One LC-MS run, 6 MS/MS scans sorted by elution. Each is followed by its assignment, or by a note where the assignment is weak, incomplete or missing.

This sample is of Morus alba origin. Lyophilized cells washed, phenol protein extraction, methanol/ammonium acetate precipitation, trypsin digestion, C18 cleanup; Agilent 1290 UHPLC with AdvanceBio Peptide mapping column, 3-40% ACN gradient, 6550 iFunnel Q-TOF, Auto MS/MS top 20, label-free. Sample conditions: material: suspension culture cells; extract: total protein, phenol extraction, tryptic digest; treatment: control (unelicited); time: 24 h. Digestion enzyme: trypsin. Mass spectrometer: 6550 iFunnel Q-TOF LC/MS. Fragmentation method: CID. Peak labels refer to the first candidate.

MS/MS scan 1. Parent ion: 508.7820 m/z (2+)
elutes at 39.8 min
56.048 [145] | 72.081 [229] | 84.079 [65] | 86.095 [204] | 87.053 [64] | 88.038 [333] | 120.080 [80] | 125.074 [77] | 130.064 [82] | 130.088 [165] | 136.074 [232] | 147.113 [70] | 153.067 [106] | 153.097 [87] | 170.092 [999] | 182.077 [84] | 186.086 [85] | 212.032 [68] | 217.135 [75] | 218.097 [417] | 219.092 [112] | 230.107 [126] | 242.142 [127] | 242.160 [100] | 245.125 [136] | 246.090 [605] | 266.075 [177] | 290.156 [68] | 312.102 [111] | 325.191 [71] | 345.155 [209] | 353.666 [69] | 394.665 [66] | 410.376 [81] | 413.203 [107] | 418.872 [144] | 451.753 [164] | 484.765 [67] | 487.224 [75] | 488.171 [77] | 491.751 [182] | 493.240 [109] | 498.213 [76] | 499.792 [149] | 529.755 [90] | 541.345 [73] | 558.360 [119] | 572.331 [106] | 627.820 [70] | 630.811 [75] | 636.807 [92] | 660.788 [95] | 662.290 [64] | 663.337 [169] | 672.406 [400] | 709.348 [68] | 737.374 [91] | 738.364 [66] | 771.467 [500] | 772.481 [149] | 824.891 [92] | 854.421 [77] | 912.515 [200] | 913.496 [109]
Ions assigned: 147.11 is y1, 558.36 is y5, 672.41 is y6, 771.47 is y7, 451.75 is y8 2+, 246.09 is b2, 345.16 is b3, 130.09 is y1-NH3, 218.10 is a2, 72.08 is Imm-V, 84.08 is Imm-K-NH3, 86.10 is Imm-L/I
Candidate: NMVNQGLLK
Match confidence: confident
Lower-ranked matches: n/a
Matched intensity: 33% | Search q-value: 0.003 | Protein: Aspartic proteinase (L484_008067, W9RRG4) | Protein positions: 216-224

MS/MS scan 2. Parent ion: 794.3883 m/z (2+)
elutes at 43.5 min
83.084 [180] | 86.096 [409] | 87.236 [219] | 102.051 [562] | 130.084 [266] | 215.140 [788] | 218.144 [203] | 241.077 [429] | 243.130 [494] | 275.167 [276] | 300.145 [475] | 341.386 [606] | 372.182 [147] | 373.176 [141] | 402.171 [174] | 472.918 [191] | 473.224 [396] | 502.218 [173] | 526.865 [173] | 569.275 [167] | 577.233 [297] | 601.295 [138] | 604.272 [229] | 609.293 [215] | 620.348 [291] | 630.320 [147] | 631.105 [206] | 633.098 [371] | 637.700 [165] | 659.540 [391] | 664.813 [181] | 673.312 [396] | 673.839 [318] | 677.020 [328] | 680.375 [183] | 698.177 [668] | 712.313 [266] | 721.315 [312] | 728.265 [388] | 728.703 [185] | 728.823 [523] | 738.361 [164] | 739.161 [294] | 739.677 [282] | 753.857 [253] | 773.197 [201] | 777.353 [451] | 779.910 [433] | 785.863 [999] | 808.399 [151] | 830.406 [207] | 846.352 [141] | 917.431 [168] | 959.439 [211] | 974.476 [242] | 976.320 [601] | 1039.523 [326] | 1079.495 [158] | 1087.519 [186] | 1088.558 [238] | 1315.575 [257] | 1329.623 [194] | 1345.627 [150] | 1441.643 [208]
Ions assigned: 275.17 is y3, 830.41 is y8, 917.43 is y9, 1087.52 is y11, 1345.63 is y13, 673.31 is y13 2+, 243.13 is b2, 372.18 is b3, 1079.50 is b10, 1441.64 is b14, 130.08 is y1-NH3, 664.81 is y13-NH3 2+, 728.82 is y14-H2O 2+, 215.14 is a2, 785.86 is parent-NH3 2+, 86.10 is Imm-L/I
Candidate: IEEELGSEAVYAGAK plus a sodium ion in place of a proton (+21.982 Da), site not determined
Match confidence: probable
Lower-ranked matches: n/a
Protein: phosphopyruvate hydratase (L484_003561, W9RDF9) | Protein positions: 422-436

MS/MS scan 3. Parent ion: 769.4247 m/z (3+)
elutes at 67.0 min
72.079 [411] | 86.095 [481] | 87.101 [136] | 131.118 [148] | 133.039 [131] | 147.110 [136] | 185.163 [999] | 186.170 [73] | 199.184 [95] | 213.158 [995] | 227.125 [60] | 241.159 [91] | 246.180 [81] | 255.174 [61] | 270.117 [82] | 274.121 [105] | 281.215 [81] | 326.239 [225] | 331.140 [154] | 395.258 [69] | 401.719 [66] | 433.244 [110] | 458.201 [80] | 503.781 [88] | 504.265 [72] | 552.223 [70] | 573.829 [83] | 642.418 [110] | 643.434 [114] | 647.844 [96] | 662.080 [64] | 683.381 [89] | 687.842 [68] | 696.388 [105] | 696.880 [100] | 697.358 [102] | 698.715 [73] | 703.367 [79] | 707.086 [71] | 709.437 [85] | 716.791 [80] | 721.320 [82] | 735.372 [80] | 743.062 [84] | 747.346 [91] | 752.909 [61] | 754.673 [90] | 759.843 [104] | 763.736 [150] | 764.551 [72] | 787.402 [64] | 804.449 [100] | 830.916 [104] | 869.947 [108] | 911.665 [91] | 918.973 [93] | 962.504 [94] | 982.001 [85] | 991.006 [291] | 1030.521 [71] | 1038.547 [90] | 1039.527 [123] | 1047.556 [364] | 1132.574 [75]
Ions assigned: 147.11 is y1, 246.18 is y2, 642.42 is y6, 401.72 is y7 2+, 918.97 is y17 2+, 962.50 is y18 2+, 991.01 is y19 2+, 1047.56 is y20 2+, 213.16 is b2, 326.24 is b3, 503.78 is b10 2+, 752.91 is b15 2+, 982.00 is y19-H2O 2+, 1038.55 is y20-H2O 2+, 687.84 is b14-NH3 2+, 185.16 is a2, 763.74 is parent-NH3 3+, 274.12 is LC[Carbamidomethyl] internal, 331.14 is GLC[Carbamidomethyl] internal, 458.20 is C[Carbamidomethyl]PVT internal, 72.08 is Imm-V, 86.10 is Imm-L/I
Candidate: VILGSVSNHVVNN[Deamidated]GLC[Carbamidomethyl]PVTVVK
Match confidence: likely
Lower-ranked matches: VILGSVSNHVVN[Deamidated]NGLC[Carbamidomethyl]PVTVVK - unlikely
The fragments leave the site open.

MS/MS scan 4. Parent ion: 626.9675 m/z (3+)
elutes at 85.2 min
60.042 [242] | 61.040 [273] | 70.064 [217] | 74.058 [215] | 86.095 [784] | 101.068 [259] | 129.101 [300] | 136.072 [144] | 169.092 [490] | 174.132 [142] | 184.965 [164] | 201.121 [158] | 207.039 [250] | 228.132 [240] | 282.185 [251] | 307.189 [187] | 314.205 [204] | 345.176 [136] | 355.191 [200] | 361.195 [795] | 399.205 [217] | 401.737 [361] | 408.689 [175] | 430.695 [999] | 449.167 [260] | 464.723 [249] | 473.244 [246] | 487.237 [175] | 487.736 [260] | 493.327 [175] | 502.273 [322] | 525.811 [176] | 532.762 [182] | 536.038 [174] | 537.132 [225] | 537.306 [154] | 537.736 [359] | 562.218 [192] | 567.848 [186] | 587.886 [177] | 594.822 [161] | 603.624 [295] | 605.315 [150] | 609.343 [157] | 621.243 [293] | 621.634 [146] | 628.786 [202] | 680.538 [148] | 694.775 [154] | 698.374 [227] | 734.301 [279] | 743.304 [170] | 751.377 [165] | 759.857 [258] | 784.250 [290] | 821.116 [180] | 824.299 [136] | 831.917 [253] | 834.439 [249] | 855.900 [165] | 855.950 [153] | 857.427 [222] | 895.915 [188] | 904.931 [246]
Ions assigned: -
Candidate: no peptide assigned

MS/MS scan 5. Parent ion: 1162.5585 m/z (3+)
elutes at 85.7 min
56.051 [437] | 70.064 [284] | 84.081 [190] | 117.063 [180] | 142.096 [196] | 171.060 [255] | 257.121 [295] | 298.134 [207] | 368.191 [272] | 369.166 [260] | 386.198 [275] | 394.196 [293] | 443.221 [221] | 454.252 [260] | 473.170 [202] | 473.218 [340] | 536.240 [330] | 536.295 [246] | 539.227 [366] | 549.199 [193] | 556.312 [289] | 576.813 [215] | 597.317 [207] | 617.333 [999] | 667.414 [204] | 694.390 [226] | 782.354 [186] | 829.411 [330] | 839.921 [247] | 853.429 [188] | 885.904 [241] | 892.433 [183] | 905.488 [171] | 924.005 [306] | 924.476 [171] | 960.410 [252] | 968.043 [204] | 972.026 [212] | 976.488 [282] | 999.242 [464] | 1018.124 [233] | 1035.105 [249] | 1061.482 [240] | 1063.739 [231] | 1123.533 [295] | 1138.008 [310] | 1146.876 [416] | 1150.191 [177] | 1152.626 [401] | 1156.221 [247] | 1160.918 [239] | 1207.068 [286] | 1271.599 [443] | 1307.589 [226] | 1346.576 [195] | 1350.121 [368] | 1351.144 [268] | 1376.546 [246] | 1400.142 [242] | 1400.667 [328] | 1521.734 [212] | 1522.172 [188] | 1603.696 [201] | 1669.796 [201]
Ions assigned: 617.33 is y5, 1207.07 is y22 2+, 1350.12 is y25 2+, 386.20 is b4, 443.22 is b5, 556.31 is b6, 368.19 is b4-H2O, 853.43 is b9-H2O, 924.48 is b10-H2O, 1603.70 is b31-NH3 2+, 70.06 is Imm-P, 84.08 is Imm-K-NH3
Candidate: LGSQGLEVSAQGLGC[Carbamidomethyl]MGM[Oxidation]SAFYGPPKPEPEMIK as its M+3 isotope
Match confidence: unlikely
Lower-ranked matches: LGSQGLEVSAQGLGC[Carbamidomethyl]M[Oxidation]GMSAFYGPPKPEPEMIK as its M+3 isotope - unlikely
The fragments leave the site open.

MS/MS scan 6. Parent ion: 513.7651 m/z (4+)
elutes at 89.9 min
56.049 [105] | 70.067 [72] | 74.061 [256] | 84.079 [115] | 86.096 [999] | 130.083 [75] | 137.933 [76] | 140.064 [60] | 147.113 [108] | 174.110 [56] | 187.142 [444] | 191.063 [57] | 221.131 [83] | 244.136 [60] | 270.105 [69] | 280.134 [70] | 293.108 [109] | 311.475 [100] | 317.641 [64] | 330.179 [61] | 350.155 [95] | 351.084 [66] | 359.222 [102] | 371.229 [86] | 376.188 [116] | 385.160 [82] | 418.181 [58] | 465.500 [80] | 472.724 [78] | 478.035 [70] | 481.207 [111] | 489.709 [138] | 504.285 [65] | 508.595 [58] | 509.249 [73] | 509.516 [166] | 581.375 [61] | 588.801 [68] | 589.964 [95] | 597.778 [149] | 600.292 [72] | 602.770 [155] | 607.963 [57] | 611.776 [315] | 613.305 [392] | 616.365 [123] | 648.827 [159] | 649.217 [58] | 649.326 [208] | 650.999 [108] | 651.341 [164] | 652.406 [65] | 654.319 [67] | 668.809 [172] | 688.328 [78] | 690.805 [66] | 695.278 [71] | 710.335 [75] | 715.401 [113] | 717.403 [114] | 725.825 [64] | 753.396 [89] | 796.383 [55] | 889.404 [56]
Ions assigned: -
Candidate: unassigned